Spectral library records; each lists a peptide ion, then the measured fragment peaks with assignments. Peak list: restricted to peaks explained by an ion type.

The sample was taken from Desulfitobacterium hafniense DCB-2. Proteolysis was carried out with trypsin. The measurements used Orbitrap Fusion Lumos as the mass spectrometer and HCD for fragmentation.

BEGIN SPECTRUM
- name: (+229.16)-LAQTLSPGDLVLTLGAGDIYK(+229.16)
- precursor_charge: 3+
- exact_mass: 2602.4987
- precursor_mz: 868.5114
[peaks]
187.145|5 <int. TL-CO>;
197.129|4 <int. TL-H2O>;
201.124|3 <int. LS>;
215.140|5 <int. TL>;
230.171|23 <intact tag>;
242.114|3 <int. SPG>;
270.109|55 <int. PGD>;
272.161|2 <int. TLG>;
301.116|4 <int. GAGD>;
315.260|2 <a1>;
343.256|8 <b1>;
355.199|9 <int. LSPG>;
357.142|18 <int. SPGD>;
376.277|33 <y1>;
383.194|21 <int. PGDL>;
414.293|9 <b2>;
482.263|7 <int. PGDLV>;
514.357|3 <a3>;
539.341|47 <y2>;
542.352|16 <b3>;
615.406|3 <a4>;
625.390|6 <b4-H2O>;
643.399|28 <b4>;
652.425|27 <y3>;
728.489|7 <a5>;
738.474|7 <b5-H2O>;
756.484|56 <b5>;
767.453|11 <y4>;
815.521|6 <a6>;
824.474|32 <y5>;
825.504|22 <b6-H2O>;
843.516|100 <b6>;
895.511|16 <y6>;
934.521|3 <y7-H2O>;
952.533|49 <y7>;
997.589|4 <b8>;
1065.618|8 <y8>;
1112.617|60 <b9>;
1166.665|8 <y9>;
1197.710|3 <a10>;
1225.701|27 <b10>;
1279.743|4 <y10>;
1324.770|13 <b11>
END SPECTRUM
Certainty: very strong

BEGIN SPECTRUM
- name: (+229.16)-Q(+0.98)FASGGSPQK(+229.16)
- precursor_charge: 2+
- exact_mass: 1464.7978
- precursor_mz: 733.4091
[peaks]
230.171|100 <intact tag>;
331.219|12 <a1>;
359.215|45 <b1>;
376.277|29 <y1>;
506.284|19 <b2>;
577.322|33 <b3>;
601.390|50 <y3>;
724.403|16 <precursor-H2O²⁺>;
778.397|22 <b6>;
802.471|16 <y6>;
837.432|36 <a7>;
865.429|36 <b7>;
889.498|22 <y7>;
960.528|15 <y8>;
1107.604|30 <y9>
END SPECTRUM
Certainty: very strong

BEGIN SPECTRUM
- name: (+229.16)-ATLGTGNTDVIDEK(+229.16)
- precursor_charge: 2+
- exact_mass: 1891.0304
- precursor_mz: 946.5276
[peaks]
230.171|100 <intact tag>;
273.213|19 <a1>;
301.208|35 <b1>;
358.266|2 <y1-H2O>;
374.261|12 <a2>;
376.277|31 <y1>;
384.246|5 <b2-H2O>;
402.256|43 <b2>;
487.310|7 <y2-H2O>;
487.346|12 <a3>;
497.331|3 <b3-H2O>;
505.320|56 <y2>;
515.341|19 <b3>;
572.362|18 <b4>;
620.347|22 <y3>;
645.416|5 <a5>;
673.410|10 <b5>;
730.432|5 <b6>;
733.432|13 <y4>;
816.480|2 <a7>;
832.500|16 <y5>;
844.475|10 <b7>;
938.021|5 <precursor-NH3²⁺>;
1042.540|4 <b9-H2O>;
1048.575|4 <y7>;
1049.578|5 <y7 13C>;
1060.550|34 <b9>;
1061.552|39 <b9 13C>;
1142.602|3 <b10-NH3>;
1159.619|8 <b10>;
1219.638|5 <y9>;
1220.643|6 <y9 13C>;
1272.703|3 <b11>;
1377.709|5 <y11>;
1387.731|6 <b12>
END SPECTRUM
Certainty: very strong